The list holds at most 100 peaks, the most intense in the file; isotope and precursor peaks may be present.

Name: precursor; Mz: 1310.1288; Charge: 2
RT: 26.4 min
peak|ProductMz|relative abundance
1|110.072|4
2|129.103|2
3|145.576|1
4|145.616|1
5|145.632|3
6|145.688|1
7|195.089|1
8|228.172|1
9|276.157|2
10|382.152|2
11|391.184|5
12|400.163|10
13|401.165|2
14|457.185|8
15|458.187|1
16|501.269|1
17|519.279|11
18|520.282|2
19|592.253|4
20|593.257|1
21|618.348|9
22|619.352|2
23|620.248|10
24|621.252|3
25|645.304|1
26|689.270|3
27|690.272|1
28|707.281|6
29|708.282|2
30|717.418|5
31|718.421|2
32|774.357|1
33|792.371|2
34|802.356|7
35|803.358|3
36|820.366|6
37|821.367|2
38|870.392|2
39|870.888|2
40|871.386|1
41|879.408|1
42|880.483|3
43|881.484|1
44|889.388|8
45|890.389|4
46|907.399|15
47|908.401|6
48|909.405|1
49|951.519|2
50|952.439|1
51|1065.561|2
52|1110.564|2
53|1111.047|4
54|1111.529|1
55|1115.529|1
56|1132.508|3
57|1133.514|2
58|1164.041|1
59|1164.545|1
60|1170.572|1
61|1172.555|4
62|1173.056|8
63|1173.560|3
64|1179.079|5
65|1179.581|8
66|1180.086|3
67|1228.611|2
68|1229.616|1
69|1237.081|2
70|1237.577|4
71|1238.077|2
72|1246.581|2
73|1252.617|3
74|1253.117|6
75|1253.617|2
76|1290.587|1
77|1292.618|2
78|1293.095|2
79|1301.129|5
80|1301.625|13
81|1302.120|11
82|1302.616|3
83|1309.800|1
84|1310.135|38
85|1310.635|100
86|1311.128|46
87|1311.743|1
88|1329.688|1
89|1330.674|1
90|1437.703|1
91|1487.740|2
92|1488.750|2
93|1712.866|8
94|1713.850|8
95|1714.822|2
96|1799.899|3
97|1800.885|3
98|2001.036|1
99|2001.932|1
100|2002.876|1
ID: DFHGYSLSPQGTTYNAYVVKDEK
Posterior probability: 0.99
Also possible: none found
Mods: none
Theoretical neutral mass: 2618.2289 Da
Matched intensity: 92%
Cleavages seen: 20 of 22
Source protein: Rubredoxin-oxygen oxidoreductase (roO, Q726B7)
Position in protein: 22-44
Taxon: Nitratidesulfovibrio vulgaris
Order taken from the database: P9-Q10, G11-T12
Matched peaks:
* 110.072 = immonium H
* 129.103 = y1-H2O
* 195.089 = internal-HG
* 228.172 = internal-VK
* 276.157 = y2
* 382.152 = b3-H2O
* 391.184 = y3
* 400.163 = b3
* 401.165 = b3 iso1
* 457.185 = b4
* 458.187 = b4 iso1
* 501.269 = y4-H2O
* 519.279 = y4
* 520.282 = y4 iso1
* 592.253 = a5
* 593.257 = a5 iso1
* 618.348 = y5
* 619.352 = y5 iso1
* 620.248 = b5
* 621.252 = b5 iso1
* 689.270 = b6-H2O
* 690.272 = b6-H2O iso1
* 707.281 = b6
* 708.282 = b6 iso1
* 717.418 = y6
* 718.421 = y6 iso1
* 792.371 = a7
* 802.356 = b7-H2O
* 803.358 = b7-H2O iso1
* 820.366 = b7
* 821.367 = b7 iso1
* 870.392 = b16^2
* 870.888 = b16^2 iso1
* 871.386 = b16^2 iso2
* 879.408 = a8
* 880.483 = y7
* 881.484 = y7 iso1
* 889.388 = b8-H2O
* 890.389 = b8-H2O iso1
* 907.399 = b8
* 908.401 = b8 iso1
* 909.405 = b8 iso2
* 951.519 = y8
* 1065.561 = y9
* 1110.564 = y20^2
* 1132.508 = b10
* 1133.514 = b10 iso1
* 1164.041 = b21-NH3^2
* 1164.545 = b21-NH3^2 iso1
* 1170.572 = y21-NH3^2
* 1172.555 = b21^2
* 1173.056 = b21^2 iso1
* 1173.560 = b21^2 iso2
* 1179.079 = y21^2
* 1179.581 = y21^2 iso1
* 1180.086 = y21^2 iso2
* 1228.611 = y10
* 1229.616 = y10 iso1
* 1237.081 = b22^2
* 1237.577 = b22^2 iso1
* 1238.077 = b22^2 iso2
* 1252.617 = y22^2
* 1253.117 = y22^2 iso1
* 1253.617 = y22^2 iso2
* 1290.587 = b12
* 1301.129 = precursor-H2O^2
* 1301.625 = precursor-NH3^2
* 1302.120 = precursor-NH3^2 iso1
* 1302.616 = precursor-NH3^2 iso2
* 1310.135 = precursor^2
* 1310.635 = precursor^2 iso1
* 1311.128 = precursor^2 iso2
* 1329.688 = y11
* 1487.740 = y13
* 1488.750 = y13 iso1
* 1712.866 = y15
* 1799.899 = y16
* 2001.932 = b18

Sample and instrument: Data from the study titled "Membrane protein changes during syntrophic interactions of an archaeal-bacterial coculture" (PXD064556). Species listed for the study: Nitratidesulfovibrio vulgaris str. Hildenborough and Methanococcus maripaludis S2. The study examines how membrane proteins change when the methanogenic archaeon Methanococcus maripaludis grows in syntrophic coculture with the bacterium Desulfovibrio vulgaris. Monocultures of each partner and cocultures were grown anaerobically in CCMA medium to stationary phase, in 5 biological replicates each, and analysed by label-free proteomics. Recorded for this sample: material: whole cells; medium: CCMA medium, anaerobic, 37 °C; time: stationary phase. Protease: trypsin. Acquired on Orbitrap Exploris 480 with HCD.